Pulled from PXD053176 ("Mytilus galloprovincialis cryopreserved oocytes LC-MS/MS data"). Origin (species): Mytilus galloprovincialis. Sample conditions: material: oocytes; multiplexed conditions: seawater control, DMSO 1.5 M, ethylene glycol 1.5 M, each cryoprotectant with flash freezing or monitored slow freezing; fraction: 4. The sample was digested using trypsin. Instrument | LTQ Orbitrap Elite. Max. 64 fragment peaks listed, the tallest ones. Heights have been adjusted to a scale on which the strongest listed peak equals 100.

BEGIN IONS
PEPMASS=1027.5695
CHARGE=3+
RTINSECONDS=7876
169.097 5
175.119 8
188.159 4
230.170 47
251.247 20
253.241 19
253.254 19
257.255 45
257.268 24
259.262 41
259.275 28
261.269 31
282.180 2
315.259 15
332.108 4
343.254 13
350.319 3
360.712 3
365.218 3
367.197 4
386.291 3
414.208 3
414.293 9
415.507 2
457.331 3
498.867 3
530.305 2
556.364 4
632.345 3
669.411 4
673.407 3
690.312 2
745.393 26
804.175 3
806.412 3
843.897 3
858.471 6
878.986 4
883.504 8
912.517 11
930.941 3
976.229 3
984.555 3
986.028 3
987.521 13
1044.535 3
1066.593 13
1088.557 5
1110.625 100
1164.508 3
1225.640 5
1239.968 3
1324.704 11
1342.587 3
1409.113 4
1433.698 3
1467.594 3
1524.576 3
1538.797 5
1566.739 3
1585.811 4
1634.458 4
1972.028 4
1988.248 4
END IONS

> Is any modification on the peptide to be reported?
Yes. To report: a TMT 6/10/11-plex tag on the N-terminus and a TMT 6/10/11-plex tag on K10.

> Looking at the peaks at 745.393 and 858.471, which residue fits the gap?
Observed 113.078, residue mass 113.084, matched to leucine or isoleucine (L/I).

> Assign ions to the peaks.
* 175.12 = y1
* 530.31 = y4
* 912.52 = y8
* 1110.63 = y10
* 1225.64 = y11
* 1324.70 = y12
* 1538.80 = y14
* 343.25 = b1
* 414.29 = b2
* 745.39 = b5
* 858.47 = b6
* 987.52 = b7
* 1088.56 = b8
* 878.99 = b12++
* 986.03 = b14++
* 414.21 = y3-NH3
* 315.26 = a1
* 386.29 = a2
* 282.18 = int. PAL
* 332.11 = int. SED
* 367.20 = int. PTPA
* 556.36 = int. TPK[+229.1629]
* 669.41 = int. PK[+229.1629]VD
* 883.50 = int. PK[+229.1629]VDVD
* 230.17 = whole tag

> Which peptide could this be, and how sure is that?
[+229.1629]-IASEDIETPK[+229.1629]VDVDPTPALTVQQR (prob. 0.99)

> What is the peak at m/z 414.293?
The ion at m/z 414.293 is b2, corresponding to the first 2 residues (IA), charge 1+.

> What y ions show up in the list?
y1, y4, y8, y10, y11, y12 and y14.

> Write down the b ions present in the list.
b1, b2, b5, b6, b7, b8, b12 and b14.